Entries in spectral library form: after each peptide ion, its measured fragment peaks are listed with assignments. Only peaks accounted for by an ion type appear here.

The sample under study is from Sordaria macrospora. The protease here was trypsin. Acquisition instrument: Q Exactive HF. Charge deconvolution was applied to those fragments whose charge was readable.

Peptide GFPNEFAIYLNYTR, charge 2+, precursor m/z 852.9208
829.422 999 [y6+]
212.103 894 [internal-PN]
341.146 832 [internal-PNE]
1013.545 743 [y8+]
1160.614 571 [y9+]
942.505 542 [y7+]
120.081 533 [imm F]
666.360 301 [y5+]
553.272 250 [y4+]
1289.648 247 [y10+]
177.103 245 [a2+]
488.215 206 [internal-FPNE]
175.119 202 [y1+]
184.109 195 [internal-PN-CO]
559.252 180 [internal-PNEFA]
1403.695 169 [y11+]
244.093 125 [internal-NE]
136.076 117 [imm Y]
276.167 98 [y2+]
439.233 73 [y3+]
Chance of being right: 0.99

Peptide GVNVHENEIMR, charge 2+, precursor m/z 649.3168
129.103 999 [a2+]
175.119 716 [y1+]
271.140 711 [b3+]
110.072 640 [imm H]
157.098 571 [b2+]
928.426 427 [y7+]
791.373 385 [y6+]
1141.528 120 [y9+]
662.320 113 [y5+]
Chance of being right: 0.99

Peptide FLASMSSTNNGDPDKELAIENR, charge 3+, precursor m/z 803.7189
233.165 999 [a2+]
261.160 602 [b2+]
1184.626 369 [y10+]
289.162 227 [y2+]
602.330 136 [y5+]
418.205 116 [y3+]
844.455 103 [y7+]
226.083 87 [internal-EN-H2O]
175.119 87 [y1+]
332.198 85 [b3+]
171.077 84 [internal-ST-H2O]
531.291 84 [y4+]
244.094 70 [internal-EN]
189.088 58 [internal-ST]
219.081 47 [internal-SM]
Chance of being right: 0.99

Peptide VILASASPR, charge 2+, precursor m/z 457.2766
86.097 999 [imm L/I]
185.165 762 [a2+]
72.082 523 [imm V]
213.160 367 [b2+]
701.395 210 [y7+]
70.066 166 [imm P]
517.274 165 [y5+]
588.311 158 [y6+]
175.119 41 [y1+]
255.145 36 [y2-NH3+]
430.242 29 [y4+]
272.173 27 [y2+]
Chance of being right: 0.99